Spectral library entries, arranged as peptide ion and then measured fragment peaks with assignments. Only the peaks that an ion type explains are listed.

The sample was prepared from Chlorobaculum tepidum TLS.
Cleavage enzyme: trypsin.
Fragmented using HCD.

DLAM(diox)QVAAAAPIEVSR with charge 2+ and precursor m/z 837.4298
200.139:0.247 int QV-CO
201.123:0.136 a2
228.135:0.106 int QV
229.118:0.208 b2
235.075:0.197 int AM(diox)
262.151:0.085 y2
292.096:0.277 int M(diox)Q
299.172:0.161 int QVA
300.156:0.191 b3
340.186:0.062 int PIE
361.220:0.060 y3
363.133:0.142 int AM(diox)Q
463.184:0.078 b4
490.265:0.057 y4
683.371:0.052 y6-NH3
690.313:0.055 b6
700.399:0.359 y6
771.435:0.285 y7
842.473:0.446 y8
913.510:0.543 y9
984.548:1.000 y10
1083.615:0.331 y11
1211.673:0.092 y12
1374.707:0.059 y13
ID confidence: fairly confident, 90%

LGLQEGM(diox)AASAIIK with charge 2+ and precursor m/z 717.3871
185.129:0.032 int AI
212.103:0.045 int AAS-H2O
221.059:0.037 int GM(diox)
230.114:0.070 int AAS
240.098:0.053 int QE-H2O
242.150:0.254 int LQ
242.186:0.048 y2-H2O
258.109:0.158 int QE
260.197:0.354 y2
272.161:0.060 int SAI
284.197:0.202 b3
292.096:0.045 int GM(diox)A
299.172:0.170 int GLQ
301.151:0.039 int AASA
343.198:0.045 int ASAI
363.134:0.035 int GM(diox)AA
371.194:0.043 int LQE
373.281:0.153 y3
384.262:0.034 a4
385.244:0.038 int SAII
395.229:0.052 b4-NH3
412.256:0.059 b4
428.214:0.056 int GLQE
444.318:0.123 y4
478.158:0.038 int QEGM(diox)
531.351:0.295 y5
541.299:0.042 b5
566.788:0.381 y11-H2O 2+
575.794:0.062 y11 2+
602.388:0.297 y6
673.424:0.292 y7
836.454:0.112 y8
893.476:1.000 y9
1004.506:0.173 y10-H2O
1022.518:0.958 y10
1043.485:0.053 b11-H2O
1133.553:0.351 y11-NH3
1150.577:0.266 y11
1320.687:0.077 y13
ID confidence: fairly confident, 90%

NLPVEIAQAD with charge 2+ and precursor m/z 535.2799
200.139:0.081 a2
228.135:0.070 b2
297.192:0.203 a3
325.187:1.000 b3
342.202:0.142 int VEI
386.168:0.067 y4-H2O
387.151:0.354 y4-NH3
396.260:0.092 a4
404.178:0.216 y4
424.255:0.199 b4
525.303:0.049 a5
553.298:0.536 b5
638.386:0.072 a6
649.353:0.083 b6-NH3
666.382:0.715 b6
ID confidence: confident, 98%